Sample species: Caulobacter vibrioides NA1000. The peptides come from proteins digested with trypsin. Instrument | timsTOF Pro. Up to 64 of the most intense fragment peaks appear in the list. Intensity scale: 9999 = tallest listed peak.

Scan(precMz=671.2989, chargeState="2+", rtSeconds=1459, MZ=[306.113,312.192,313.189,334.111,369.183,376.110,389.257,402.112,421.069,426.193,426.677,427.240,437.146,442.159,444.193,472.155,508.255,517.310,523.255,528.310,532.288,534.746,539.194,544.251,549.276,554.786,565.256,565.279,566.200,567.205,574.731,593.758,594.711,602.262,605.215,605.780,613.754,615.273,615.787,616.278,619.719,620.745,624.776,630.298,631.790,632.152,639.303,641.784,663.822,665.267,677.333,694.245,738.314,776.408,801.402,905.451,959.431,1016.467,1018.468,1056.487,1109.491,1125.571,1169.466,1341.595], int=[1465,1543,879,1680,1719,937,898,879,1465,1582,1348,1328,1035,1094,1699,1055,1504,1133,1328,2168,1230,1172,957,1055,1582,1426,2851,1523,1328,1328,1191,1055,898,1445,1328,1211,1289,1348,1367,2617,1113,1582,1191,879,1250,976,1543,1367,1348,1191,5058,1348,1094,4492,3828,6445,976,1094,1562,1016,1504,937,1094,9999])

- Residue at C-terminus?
  Arginine, R.

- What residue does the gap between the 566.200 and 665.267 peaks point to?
  They sit 99.067 apart, and that matches valine (V) (residue mass 99.068).

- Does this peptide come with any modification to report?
  Yes, list oxidation on M4 and carbamidomethylation on C7.

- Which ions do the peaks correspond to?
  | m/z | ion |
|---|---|
| 306.113 | int. TGM[Oxidation] |
| 389.257 | y3 |
| 437.146 | b4 |
| 517.310 | y4 |
| 566.200 | b5 |
| 605.780 | y10++ |
| 639.303 | p-CH4SO++ |
| 665.267 | b6 |
| 677.333 | y5 |
| 776.408 | y6 |
| 905.451 | y7 |
| 1109.491 | y9 |
| 1341.595 | p |

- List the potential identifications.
  MTGM[Oxidation]EVC[Carbamidomethyl]QTLR
Estimated probability: 90%
Alternative assignments: M[Oxidation]TGMEVC[Carbamidomethyl]QTLR - 5%
Same sequence; the site is what is uncertain.

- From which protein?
  Two-component response regulator protein (CCNA_01351, A0A0H3C6A7), residues 65 to 75.

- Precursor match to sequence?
  m/z (calc) = 671.3016; error = -4.0 ppm.